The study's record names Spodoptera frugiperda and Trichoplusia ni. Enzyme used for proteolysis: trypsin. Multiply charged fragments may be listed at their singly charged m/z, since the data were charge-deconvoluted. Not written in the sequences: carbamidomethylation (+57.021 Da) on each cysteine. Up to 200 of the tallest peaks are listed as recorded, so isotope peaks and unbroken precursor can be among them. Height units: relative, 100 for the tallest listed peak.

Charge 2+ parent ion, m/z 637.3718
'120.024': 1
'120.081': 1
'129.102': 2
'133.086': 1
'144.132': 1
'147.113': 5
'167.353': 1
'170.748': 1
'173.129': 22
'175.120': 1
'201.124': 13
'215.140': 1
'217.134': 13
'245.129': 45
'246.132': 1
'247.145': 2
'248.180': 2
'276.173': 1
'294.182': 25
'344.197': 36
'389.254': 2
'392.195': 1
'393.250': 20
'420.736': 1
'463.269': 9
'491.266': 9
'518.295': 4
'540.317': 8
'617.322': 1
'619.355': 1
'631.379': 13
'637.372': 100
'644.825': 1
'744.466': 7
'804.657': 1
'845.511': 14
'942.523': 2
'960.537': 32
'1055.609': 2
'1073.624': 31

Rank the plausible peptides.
{"SIIDTLLETIR": 0.99}

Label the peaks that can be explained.
a(2) 173.129
y(1) 175.120
b(2) 201.124
int. TL 215.140
y(3) 389.254
y(4) 518.295
y(5) 631.379
parent++ 637.372
y(6) 744.466
y(7) 845.511
y(8)-H2O 942.523
y(8) 960.537
y(9)-H2O 1055.609
y(9) 1073.624

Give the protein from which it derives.
LOW QUALITY PROTEIN: eIF-2-alpha kinase activator GCN1 (LOC118266886, A0A9R0EI93, Spodoptera frugiperda), residues 2145 to 2155 (shared; other genes: 2).

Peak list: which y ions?
y1, y3, y4, y5, y6, y7, y8 and y9.

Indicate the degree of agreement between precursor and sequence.
Computed m/z 637.3717, giving +0.1 ppm error.